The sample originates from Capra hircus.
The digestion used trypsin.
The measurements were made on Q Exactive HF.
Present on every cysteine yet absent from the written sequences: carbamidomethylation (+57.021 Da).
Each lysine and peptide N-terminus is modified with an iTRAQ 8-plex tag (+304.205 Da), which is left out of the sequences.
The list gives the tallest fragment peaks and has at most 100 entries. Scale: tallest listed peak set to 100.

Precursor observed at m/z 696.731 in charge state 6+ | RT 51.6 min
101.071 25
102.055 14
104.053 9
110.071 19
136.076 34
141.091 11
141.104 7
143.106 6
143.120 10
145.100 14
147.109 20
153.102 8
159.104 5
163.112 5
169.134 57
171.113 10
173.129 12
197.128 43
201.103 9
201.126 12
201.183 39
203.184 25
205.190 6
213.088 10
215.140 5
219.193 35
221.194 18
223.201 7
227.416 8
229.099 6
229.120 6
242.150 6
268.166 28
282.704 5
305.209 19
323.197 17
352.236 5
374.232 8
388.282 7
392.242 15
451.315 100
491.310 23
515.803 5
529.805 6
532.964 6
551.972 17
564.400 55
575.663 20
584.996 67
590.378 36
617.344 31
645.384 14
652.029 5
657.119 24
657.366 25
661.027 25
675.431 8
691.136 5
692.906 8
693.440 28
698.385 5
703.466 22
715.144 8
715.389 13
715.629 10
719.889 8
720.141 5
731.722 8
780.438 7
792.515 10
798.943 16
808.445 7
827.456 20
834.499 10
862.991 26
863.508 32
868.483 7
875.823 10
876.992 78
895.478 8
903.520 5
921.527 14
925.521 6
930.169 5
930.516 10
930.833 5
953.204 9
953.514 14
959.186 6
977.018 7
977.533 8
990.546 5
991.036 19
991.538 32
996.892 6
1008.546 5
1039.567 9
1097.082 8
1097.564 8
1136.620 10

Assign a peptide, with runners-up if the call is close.
  SVVLMSHLGRPDGVPMPDKYSLQPVAVELK 0.99

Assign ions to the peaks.
101.071 immonium Q
102.055 immonium E
104.053 immonium M
110.071 immonium H
136.076 immonium Y
169.134 internal-VP-CO
171.113 internal-LG
197.128 internal-VP
213.088 internal-PD
229.099 internal-PM
229.120 internal-VE
242.150 internal-LQ
268.166 internal-PVA
282.704 y2 2+
392.242 b1
451.315 y1
491.310 b2
529.805 b7 2+
532.964 b12 3+
551.972 b13 3+
564.400 y2
584.996 b14 3+
590.378 b3
617.344 b15 3+
645.384 internal-PDK
661.027 b16 3+
675.431 y3-H2O
692.906 b10 2+
693.440 y3
703.466 b4
731.722 b18 3+
792.515 y4
798.943 b12 2+
808.445 internal-PDKY
827.456 b13 2+
834.499 b5
868.483 b14-NH3 2+
875.823 b19 3+
876.992 b14 2+
895.478 internal-PDKYS
903.520 b6-H2O
921.527 b6
925.521 b15 2+
930.169 b20 3+
959.186 b21 3+
991.036 b16 2+
991.538 b16 2+ M+1
996.892 b22 3+
1039.567 b17 2+
1097.082 b18 2+